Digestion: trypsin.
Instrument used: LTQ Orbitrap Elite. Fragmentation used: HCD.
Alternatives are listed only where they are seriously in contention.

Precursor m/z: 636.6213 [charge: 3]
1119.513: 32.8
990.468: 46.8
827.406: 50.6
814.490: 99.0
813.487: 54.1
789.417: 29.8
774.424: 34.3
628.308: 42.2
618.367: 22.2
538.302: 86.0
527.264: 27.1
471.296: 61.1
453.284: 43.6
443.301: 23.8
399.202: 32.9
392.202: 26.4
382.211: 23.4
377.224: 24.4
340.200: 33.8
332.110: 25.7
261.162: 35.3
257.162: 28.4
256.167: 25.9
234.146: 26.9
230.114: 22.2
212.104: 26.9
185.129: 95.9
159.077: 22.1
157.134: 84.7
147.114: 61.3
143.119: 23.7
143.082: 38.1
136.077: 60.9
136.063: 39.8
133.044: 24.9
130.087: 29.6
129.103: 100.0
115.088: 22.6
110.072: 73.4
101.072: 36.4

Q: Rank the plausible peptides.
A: IAAASDEMEYAQTGAHDK, 99%

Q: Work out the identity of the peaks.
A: 147.114 -> y1 +K | 399.202 -> y3 +HD | 527.264 -> y5 +GA | 628.308 -> y6 +T | 827.406 -> y8 +AQ | 990.468 -> y9 +Y | 1119.513 -> y10 +E | 185.129 -> b2 +IA | 256.167 -> b3 +A | 129.103 -> y1-H2O | 130.087 -> y1-NH3 | 157.134 -> a2 | 212.104 -> internal-AAS-H2O | 230.114 -> internal-AAS | 332.110 -> internal-SDE | 101.072 -> immonium Q | 110.072 -> immonium H | 136.077 -> immonium Y

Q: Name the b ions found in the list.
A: b2 and b3.